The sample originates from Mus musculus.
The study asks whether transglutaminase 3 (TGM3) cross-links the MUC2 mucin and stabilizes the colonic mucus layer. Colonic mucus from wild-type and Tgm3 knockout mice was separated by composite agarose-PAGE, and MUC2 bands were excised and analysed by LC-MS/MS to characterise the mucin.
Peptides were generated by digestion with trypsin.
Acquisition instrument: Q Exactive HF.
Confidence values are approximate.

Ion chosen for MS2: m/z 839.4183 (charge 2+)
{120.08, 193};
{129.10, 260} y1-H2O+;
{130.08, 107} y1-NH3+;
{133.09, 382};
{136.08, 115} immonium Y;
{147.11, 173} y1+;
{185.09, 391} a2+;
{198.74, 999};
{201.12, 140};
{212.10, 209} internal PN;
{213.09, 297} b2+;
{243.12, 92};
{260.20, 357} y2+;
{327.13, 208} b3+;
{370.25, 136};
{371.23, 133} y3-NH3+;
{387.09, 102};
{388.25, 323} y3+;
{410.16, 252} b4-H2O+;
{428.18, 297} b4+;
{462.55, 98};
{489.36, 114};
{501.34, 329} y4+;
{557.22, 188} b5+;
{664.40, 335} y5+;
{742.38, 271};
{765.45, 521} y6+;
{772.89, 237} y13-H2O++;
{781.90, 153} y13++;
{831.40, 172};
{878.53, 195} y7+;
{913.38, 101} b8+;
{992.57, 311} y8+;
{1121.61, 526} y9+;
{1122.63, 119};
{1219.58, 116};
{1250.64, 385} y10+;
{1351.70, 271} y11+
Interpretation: DPNTEENLTYLQLK - 0.99
Elemental formula: C73H116N18O27
Calculated mass: 1676.8257 Da
Precursor mass error: -2.2 ppm
Backbone bonds with an ion: 13 of 13
From protein: Desmoplakin (Dsp, E9Q557)
Protein positions: 2429-2442